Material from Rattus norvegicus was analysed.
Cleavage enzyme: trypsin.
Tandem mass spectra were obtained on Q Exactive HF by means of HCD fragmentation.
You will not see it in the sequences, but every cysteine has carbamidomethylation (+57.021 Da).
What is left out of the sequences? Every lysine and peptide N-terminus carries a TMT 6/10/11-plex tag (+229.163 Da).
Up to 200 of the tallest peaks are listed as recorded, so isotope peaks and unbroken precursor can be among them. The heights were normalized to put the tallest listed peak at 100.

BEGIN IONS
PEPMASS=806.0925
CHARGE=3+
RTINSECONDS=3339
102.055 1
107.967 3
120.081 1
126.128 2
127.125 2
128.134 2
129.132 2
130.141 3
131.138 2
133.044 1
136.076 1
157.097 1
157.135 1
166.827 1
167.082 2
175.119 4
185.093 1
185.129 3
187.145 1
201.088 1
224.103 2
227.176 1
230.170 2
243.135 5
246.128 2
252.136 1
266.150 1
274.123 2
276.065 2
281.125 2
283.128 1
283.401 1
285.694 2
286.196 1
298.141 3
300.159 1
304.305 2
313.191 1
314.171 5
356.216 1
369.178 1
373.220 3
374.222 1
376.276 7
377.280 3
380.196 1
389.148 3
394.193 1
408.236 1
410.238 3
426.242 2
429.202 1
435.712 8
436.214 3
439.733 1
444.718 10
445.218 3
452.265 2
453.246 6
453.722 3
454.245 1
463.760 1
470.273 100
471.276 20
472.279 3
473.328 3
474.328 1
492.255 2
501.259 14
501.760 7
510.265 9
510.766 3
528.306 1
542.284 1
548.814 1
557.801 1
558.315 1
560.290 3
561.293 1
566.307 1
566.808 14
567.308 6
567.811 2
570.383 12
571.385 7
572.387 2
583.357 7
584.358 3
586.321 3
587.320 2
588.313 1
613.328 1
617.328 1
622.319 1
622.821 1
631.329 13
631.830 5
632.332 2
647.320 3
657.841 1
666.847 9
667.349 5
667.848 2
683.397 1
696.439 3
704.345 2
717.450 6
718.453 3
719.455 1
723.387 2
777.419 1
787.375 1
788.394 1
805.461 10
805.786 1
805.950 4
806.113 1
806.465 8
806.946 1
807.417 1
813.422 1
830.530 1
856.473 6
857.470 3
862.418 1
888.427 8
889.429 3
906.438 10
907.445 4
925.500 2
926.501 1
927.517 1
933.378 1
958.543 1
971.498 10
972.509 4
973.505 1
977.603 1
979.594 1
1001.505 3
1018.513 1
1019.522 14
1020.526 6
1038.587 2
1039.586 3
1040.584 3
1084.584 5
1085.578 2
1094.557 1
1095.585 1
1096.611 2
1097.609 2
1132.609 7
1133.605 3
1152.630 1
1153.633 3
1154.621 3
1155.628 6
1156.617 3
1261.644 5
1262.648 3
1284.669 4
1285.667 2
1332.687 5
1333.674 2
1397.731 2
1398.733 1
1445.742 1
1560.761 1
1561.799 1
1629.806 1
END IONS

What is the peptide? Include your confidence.
DGSASGTTLLEALDCILPPTR
Confidence: almost certain, 99%

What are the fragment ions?
y1 = 175.12, y3 = 373.22, y4 = 470.27, y5 = 583.36, y6 = 696.44, y7 = 856.47, y8 = 971.50, y9 = 1084.58, y10 = 1155.63, y11 = 1284.67, b4 = 560.29, b5 = 647.32, b6 = 704.35, b8 = 906.44, b9 = 1019.52, b10 = 1132.61, b11 = 1261.64, b12 = 1332.69, y4-H2O = 452.27, y4-NH3 = 453.25, b4-H2O = 542.28, b7-H2O = 787.38, b8-H2O = 888.43, b9-H2O = 1001.51, internal-AL-CO = 157.14, internal-AL = 185.13, internal-EA = 201.09, internal-LL = 227.18, internal-LE = 243.14, internal-CI-CO = 246.13, internal-CI = 274.12, internal-DC = 276.07, internal-LEA = 314.17, internal-LLE = 356.22, internal-LDC = 389.15, internal-EALD = 429.20, immonium E = 102.06, immonium C(cam) = 133.04, tag ion = 230.17, tag reporter = 126.13, tag reporter = 127.13, tag reporter = 128.13, tag reporter = 129.13, tag reporter = 130.14, tag reporter = 131.14, y3 M+1 = 374.22, y4-NH3 M+1 = 454.25, y4 M+1 = 471.28, y4 M+2 = 472.28, b4 M+1 = 561.29, y5 M+1 = 584.36, y7 M+1 = 857.47, b8-H2O M+1 = 889.43, b8 M+1 = 907.45, y8 M+1 = 972.51, y8 M+2 = 973.51, b9 M+1 = 1020.53, y9 M+1 = 1085.58, b10 M+1 = 1133.61, b11 M+1 = 1262.65, y11 M+1 = 1285.67

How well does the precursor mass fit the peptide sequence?
Compared with the calculated m/z (806.0912), the error amounts to +1.6 ppm.

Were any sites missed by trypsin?
No missed cleavages.

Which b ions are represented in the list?
b4, b5, b6, b8, b9, b10, b11 and b12.

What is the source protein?
Elongation factor 1-alpha 1 (Eef1a1, P62630), residues 220 to 240 (other genes whose proteins hold it: 3).